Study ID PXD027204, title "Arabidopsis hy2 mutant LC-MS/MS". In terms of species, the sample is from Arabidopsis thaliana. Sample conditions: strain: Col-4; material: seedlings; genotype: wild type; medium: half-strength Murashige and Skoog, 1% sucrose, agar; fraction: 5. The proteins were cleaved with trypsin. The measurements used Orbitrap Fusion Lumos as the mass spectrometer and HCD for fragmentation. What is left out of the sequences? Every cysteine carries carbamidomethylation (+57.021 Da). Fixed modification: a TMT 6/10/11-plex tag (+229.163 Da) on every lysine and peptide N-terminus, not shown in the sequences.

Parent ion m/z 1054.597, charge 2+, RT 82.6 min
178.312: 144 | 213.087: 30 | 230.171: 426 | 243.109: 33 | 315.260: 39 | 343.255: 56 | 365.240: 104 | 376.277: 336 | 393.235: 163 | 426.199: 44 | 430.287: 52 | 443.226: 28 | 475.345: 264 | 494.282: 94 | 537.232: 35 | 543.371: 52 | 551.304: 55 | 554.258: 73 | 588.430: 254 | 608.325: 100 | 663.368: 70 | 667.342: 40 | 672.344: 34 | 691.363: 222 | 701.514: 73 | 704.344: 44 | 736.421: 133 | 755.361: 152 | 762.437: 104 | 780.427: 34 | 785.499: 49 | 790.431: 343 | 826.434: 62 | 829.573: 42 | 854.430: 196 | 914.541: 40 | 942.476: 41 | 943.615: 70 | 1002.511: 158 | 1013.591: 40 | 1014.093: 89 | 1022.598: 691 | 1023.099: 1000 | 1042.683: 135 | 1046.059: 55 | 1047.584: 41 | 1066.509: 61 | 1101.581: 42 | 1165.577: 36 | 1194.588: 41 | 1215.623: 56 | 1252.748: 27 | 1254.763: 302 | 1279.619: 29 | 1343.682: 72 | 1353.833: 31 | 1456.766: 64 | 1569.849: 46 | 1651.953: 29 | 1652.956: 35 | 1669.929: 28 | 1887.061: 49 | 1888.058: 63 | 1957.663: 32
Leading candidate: YTGGM(+15.99)VPDVNQIIVK (99%)
Formula: C89[13C]8H160N20[15N]2O27S
Explained intensity: 80%
Cleavages seen: 13 of 14
Measured neutral mass: 2107.179 Da
Interpreted peaks: 1023.099 p-CH4SO(2+) M+1; 1022.598 p-CH4SO(2+); 230.171 tag ion; 790.431 b6-CH4SO; 376.277 y1; 1254.763 y9; 475.345 y2; 588.430 y3; 691.363 b5-CH4SO; 854.430 b6; 393.235 b1; 1002.511 b8-CH4SO; 755.361 b5; 1042.683 y7; 365.240 a1; 608.325 b4; 494.282 b2; 701.514 y4; 554.258 int. PDVNQ; 1343.682 b11-CH4SO; 943.615 y6; 1456.766 b12-CH4SO; 826.434 a6; 1066.509 b8; 1215.623 b10-CH4SO; 551.304 b3; 1569.849 b13-CH4SO; 426.199 int. PDVN; 829.573 y5; 1101.581 b9-CH4SO; 667.342 int. PDVNQI; 1165.577 b9; 1652.956 y14-CH4SO M+1; 1353.833 y10; 1651.953 y14-CH4SO; 1279.619 b10